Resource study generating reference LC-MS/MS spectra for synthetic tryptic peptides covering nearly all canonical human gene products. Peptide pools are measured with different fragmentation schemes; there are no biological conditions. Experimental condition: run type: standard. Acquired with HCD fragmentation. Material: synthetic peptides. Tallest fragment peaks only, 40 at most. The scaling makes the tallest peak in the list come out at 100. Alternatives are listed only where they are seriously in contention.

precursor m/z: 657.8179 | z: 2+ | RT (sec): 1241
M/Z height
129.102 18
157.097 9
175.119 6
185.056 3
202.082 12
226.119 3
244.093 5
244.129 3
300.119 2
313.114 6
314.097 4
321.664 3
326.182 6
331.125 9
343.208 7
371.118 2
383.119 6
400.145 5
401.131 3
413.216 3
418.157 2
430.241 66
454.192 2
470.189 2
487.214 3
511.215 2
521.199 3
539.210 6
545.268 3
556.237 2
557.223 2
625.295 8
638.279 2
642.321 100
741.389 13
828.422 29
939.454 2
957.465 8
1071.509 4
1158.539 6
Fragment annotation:
175.119: y1 +R
343.208: y3 +PA
430.241: y4 +S
545.268: y5 +D
642.321: y6 +P
321.664: y6++
741.389: y7 +V
828.422: y8 +S
957.465: y9 +E
1071.509: y10 +N
1158.539: y11 +S
157.097: b2 +GV
244.129: b3 +S
487.214: b5 +NE
326.182: y3-NH3
413.216: y4-NH3
625.295: y6-NH3
939.454: y9-H2O
226.119: b3-H2O
470.189: b5-NH3
556.237: b6-H2O
557.223: b6-NH3
129.102: a2
202.082: internal SN
244.093: internal NE
300.119: internal PDS
313.114: internal SNE-H2O
331.125: internal SNE
418.157: internal SNES
Interpretation: GVSNESVPDSPAR 0.99
Calculated monoisotopic mass: 1313.6212 Da
Error: +0.1 ppm
Cleavages seen: 10 of 12
Order taken from the database: G1-V2, P11-A12